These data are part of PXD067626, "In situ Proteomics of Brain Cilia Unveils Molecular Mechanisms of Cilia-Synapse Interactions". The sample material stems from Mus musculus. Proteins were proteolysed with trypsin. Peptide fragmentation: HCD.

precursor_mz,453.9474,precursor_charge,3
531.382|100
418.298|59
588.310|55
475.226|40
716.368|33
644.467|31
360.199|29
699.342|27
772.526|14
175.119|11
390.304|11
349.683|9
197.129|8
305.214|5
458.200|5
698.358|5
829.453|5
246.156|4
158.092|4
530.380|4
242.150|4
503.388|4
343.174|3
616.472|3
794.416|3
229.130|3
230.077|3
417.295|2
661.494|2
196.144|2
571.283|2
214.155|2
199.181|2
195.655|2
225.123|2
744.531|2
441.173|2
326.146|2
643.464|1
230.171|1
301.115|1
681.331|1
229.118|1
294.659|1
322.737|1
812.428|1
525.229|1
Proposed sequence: (+304.21)-ILLQIDNAR, fairly high, 95%
Formula: C54[13C]7H107N15[15N]2O17
Intensity explained: 93%
Precursor neutral mass: 1358.820 Da
Fragment annotation: b2 (531.382) | b1 (418.298) | y5 (588.310) | y4 (475.226) | y6 (716.368) | b3 (644.467) | y3 (360.199) | y6-NH3 (699.342) | b4 (772.526) | y1 (175.119) | a1 (390.304) | y6-H2O++ (349.683) | intact tag (305.214) | y4-NH3 (458.200) | y6-H2O (698.358) | y7 (829.453) | y2 (246.156) | y1-NH3 (158.092) | int LQ (242.150) | a2 (503.388) | y3-NH3 (343.174) | a3 (616.472) | y2-NH3 (229.130) | int DN (230.077) | y5-NH3 (571.283) | int LQ-CO (214.155) | a4 (744.531) | int DNA (301.115) | int ID (229.118) | y5++ (294.659) | y7-NH3 (812.428)